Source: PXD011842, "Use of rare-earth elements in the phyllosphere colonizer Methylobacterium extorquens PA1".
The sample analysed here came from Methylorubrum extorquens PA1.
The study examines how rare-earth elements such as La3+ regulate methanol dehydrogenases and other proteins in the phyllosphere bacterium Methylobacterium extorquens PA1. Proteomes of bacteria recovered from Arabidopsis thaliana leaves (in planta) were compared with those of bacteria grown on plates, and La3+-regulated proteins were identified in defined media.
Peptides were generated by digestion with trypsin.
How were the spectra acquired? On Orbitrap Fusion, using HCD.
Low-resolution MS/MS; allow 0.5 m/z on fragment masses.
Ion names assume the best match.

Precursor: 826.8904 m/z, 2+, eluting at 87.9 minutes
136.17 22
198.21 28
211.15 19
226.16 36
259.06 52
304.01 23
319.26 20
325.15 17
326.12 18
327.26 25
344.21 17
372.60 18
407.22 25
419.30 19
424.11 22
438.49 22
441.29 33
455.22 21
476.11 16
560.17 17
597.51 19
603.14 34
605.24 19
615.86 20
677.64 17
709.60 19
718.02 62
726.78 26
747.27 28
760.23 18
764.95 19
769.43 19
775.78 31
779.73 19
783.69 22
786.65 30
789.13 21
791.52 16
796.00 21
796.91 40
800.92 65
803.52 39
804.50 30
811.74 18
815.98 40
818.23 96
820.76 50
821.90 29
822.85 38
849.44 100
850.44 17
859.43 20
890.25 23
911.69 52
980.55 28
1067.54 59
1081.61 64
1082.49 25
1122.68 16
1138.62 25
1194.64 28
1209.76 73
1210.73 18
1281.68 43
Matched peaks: 419.30 -> y3, 605.24 -> y4, 849.44 -> y6, 980.55 -> y7, 1081.61 -> y8, 1194.64 -> y9, 1281.68 -> y10, 783.69 -> y13++, 259.06 -> b3, 441.29 -> b5-H2O, 344.21 -> a4, 818.23 -> parent-H2O++, 850.44 -> y6 M+1, 1082.49 -> y8 M+1
Best match: SNGISITMPFWDER
Estimated confidence: 0.99
Molecular formula: C73H109N19O23S
Share of listed intensity explained: 29%
Bond coverage: 9 of 13